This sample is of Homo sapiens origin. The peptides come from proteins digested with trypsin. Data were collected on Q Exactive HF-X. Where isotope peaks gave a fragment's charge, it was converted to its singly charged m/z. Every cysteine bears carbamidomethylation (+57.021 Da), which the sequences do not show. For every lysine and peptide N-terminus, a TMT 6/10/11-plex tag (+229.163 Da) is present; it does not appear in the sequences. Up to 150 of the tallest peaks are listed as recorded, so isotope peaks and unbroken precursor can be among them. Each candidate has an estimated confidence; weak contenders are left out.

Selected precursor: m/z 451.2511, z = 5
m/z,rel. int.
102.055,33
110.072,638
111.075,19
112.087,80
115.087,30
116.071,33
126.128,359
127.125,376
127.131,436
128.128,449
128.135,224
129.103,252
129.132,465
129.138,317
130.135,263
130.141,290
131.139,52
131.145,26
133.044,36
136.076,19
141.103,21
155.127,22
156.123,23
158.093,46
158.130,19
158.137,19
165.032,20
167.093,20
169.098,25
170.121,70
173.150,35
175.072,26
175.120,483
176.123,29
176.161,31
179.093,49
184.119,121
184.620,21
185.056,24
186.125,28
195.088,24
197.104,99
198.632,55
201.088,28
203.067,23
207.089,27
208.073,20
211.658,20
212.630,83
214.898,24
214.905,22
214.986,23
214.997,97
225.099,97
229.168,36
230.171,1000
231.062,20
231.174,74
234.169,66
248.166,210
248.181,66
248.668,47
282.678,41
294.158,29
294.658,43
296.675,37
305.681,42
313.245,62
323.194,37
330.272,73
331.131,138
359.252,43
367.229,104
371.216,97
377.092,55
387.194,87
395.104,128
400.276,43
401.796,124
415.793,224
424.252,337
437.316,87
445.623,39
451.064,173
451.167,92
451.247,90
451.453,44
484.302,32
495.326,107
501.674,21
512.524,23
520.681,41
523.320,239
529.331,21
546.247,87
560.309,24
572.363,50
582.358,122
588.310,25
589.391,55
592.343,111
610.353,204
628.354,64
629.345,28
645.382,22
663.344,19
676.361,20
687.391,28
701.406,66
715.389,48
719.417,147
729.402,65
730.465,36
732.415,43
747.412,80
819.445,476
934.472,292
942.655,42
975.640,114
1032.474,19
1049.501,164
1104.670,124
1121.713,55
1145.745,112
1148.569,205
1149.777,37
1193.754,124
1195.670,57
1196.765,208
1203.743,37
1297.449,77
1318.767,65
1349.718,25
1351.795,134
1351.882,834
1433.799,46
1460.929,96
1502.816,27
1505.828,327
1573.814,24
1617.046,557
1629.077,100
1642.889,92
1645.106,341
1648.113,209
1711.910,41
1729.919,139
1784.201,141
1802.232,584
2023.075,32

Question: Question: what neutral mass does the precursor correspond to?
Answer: Applying (m/z − 1.00728) × 5 yields 2251.219 Da.

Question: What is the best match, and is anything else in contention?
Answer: HGVSHKVDDSSGSIGRR (confidence 99%)

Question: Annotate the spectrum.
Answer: 175.120 y1; 645.382 y6; 323.194 y6++; 732.415 y7; 819.445 y8; 934.472 y9; 1049.501 y10; 1148.569 y11; 1505.828 y12; 1642.889 y13; 1729.919 y14; 629.345 y16+++; 367.229 b1; 184.119 b1++; 424.252 b2; 212.630 b2++; 523.320 b3; 610.353 b4; 305.681 b4++; 747.412 b5; 1104.670 b6; 1203.743 b7; 1318.767 b8; 1433.799 b9; 158.093 y1-NH3; 371.216 y3-NH3; 484.302 y4-NH3; 628.354 y6-NH3; 715.389 y7-NH3; 1032.474 y10-NH3; 1711.910 y14-H2O; 592.343 b4-H2O; 296.675 b4-H2O++; 729.402 b5-H2O; 1502.816 b10-H2O; 495.326 a3; 582.358 a4; 719.417 a5; 572.363 KVD internal; 687.391 KVDD internal; 110.072 immonium H; 112.087 immonium R-NH3; 230.171 whole tag; 126.128 tag reporter; 127.125 tag reporter; 127.131 tag reporter; 128.128 tag reporter; 128.135 tag reporter; 129.132 tag reporter; 129.138 tag reporter; 130.135 tag reporter; 130.141 tag reporter; 131.139 tag reporter; 131.145 tag reporter; 111.075 immonium H isotope; 176.123 y1 isotope; 184.620 b1++ isotope; 231.174 whole tag isotope

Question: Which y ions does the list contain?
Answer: y1, y6, y7, y8, y9, y10, y11, y12, y13, y14 and y16.

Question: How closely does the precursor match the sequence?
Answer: The computed m/z is 451.2510; the error is therefore +0.2 ppm.